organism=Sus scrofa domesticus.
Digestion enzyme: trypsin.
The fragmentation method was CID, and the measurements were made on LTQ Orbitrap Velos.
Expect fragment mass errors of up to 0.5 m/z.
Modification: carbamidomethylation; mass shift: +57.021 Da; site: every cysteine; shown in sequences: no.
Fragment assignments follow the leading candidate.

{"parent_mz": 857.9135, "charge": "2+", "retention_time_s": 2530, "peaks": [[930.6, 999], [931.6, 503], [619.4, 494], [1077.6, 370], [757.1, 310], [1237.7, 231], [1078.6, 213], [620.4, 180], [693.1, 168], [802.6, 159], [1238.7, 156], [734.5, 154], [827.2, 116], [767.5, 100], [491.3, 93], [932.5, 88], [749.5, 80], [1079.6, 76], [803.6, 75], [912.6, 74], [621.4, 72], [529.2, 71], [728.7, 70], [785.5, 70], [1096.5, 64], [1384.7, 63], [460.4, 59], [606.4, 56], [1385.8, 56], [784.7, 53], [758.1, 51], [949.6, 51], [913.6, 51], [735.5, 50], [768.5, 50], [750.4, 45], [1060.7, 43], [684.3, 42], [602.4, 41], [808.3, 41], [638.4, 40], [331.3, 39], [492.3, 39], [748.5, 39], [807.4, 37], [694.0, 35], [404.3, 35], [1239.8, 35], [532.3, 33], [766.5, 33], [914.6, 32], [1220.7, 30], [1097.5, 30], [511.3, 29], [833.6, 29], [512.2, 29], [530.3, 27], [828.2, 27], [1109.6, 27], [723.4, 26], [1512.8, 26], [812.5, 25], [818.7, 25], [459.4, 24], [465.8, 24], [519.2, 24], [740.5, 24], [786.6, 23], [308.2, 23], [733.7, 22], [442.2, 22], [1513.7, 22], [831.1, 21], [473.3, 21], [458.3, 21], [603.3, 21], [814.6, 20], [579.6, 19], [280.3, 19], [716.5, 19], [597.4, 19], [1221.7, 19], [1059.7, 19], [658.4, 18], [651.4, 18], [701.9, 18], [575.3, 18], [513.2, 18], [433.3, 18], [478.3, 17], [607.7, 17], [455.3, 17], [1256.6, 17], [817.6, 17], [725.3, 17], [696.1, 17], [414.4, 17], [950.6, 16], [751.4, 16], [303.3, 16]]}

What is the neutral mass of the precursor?
A neutral mass of 1713.812 Da follows from (m/z − 1.00728) × 2.

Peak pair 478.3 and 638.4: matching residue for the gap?
Gap 160.1: cysteine (C) with carbamidomethylation, residue mass 160.0.

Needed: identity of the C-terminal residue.
Lysine (K)

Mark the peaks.
y_3 +TRK = 404.3, y_4 +Q = 532.3, y_5 +S = 619.4, y_6 +D = 734.5, y_7 +V = 833.6, y_8 +P = 930.6, y_8 2+ = 465.8, y_9 +F = 1077.6, y_10 +C = 1237.7, y_11 +F = 1384.7, y_11 2+ = 693.1, y_13 +GA = 1512.8, y_13 2+ = 757.1, y_14 2+ +T = 807.4, b_4 = 331.3, b_5 +F = 478.3, b_6 +C = 638.4, b_10 = 1096.5, y_5-NH3 = 602.4, y_8-H2O = 912.6, y_9-NH3 = 1060.7, b_5-H2O = 460.4, b_7-H2O = 767.5, y_5-NH3 M+1 = 603.3, y_6 M+1 = 735.5, b_7-H2O M+1 = 768.5, y_8 M+1 = 931.6, y_9 M+1 = 1078.6, b_10 M+1 = 1097.5, y_10 M+1 = 1238.7, y_11 M+1 = 1385.8, y_13 M+1 = 1513.7

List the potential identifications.
TTGAFCFPVDSQTRK
Match confidence: very high, 99%

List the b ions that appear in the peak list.
b4, b5, b6 and b10.